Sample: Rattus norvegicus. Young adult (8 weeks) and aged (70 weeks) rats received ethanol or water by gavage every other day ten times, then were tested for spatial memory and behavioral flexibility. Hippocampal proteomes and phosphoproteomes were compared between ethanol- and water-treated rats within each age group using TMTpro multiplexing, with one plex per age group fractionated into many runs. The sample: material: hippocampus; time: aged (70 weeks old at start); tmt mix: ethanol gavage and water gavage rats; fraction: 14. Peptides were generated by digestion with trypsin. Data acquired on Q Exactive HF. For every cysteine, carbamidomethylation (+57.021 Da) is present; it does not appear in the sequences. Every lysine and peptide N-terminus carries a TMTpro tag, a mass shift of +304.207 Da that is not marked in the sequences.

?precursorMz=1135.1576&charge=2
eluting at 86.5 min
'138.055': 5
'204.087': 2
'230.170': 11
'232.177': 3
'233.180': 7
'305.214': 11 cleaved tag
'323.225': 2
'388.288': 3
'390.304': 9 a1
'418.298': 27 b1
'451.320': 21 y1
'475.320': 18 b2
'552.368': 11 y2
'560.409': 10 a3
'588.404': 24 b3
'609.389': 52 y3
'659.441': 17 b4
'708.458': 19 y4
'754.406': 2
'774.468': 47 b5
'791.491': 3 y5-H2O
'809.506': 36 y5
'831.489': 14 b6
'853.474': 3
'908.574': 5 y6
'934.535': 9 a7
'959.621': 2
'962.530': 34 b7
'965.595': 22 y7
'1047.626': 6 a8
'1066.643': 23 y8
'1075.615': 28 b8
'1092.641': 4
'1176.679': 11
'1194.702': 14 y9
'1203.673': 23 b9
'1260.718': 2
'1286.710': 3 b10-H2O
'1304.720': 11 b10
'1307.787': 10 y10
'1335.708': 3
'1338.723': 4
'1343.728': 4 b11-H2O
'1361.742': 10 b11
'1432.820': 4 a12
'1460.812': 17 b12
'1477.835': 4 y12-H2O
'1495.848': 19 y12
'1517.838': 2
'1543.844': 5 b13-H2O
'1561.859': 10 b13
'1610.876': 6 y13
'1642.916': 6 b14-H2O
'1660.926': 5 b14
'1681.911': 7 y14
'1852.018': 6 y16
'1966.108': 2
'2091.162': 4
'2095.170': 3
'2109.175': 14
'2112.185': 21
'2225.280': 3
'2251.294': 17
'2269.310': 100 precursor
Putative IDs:
* LGIADGMLQTGVTVGTK: firm, 99%
Chemical formula: C87[13C]14H175N21[15N]4O30S | Monoisotopic mass: 2268.3008 Da | Precursor error: -0.1 ppm | Matched intensity: 84% | Cleavages seen: 16 of 16 | Protein's organism: Rattus norvegicus | Observed mass: 2268.301 Da | Order not shown by the fragments: none